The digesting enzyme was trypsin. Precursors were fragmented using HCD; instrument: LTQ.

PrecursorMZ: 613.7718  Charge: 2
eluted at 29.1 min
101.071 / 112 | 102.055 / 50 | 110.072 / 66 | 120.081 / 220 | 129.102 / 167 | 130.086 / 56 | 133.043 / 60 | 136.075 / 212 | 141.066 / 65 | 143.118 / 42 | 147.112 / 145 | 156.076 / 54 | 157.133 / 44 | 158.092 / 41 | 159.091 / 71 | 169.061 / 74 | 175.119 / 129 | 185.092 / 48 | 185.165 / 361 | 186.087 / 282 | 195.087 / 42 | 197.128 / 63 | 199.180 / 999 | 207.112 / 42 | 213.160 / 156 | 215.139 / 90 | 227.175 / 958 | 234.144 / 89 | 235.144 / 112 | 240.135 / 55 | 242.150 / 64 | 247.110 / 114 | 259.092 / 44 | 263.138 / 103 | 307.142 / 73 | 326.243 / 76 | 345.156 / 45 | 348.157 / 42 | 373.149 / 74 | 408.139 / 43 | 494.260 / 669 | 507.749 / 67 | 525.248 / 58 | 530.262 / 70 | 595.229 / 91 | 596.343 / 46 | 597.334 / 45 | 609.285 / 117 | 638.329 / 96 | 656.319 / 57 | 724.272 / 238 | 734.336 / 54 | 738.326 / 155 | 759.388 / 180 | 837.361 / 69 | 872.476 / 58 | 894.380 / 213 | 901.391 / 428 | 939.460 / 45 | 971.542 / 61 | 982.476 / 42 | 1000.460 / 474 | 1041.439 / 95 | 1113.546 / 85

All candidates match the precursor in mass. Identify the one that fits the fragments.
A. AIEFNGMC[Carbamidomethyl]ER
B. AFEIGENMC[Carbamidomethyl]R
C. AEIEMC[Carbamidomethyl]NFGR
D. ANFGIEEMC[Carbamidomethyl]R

Pick D, ANFGIEEMC[Carbamidomethyl]R. How many b and y ions match? 2 for A, 2 for B, 1 for C and 7 for D.

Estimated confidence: 0.99
Fragment matches: [(102.06, "imm E"), (120.08, "imm F"), (133.04, "imm C(cam)"), (158.09, "a2"), (169.06, "b2-NH3"), (175.12, "y1"), (186.09, "b2"), (373.15, "b4-NH3"), (595.23, "y4"), (724.27, "y5"), (837.36, "y6"), (894.38, "y7"), (1041.44, "y8")]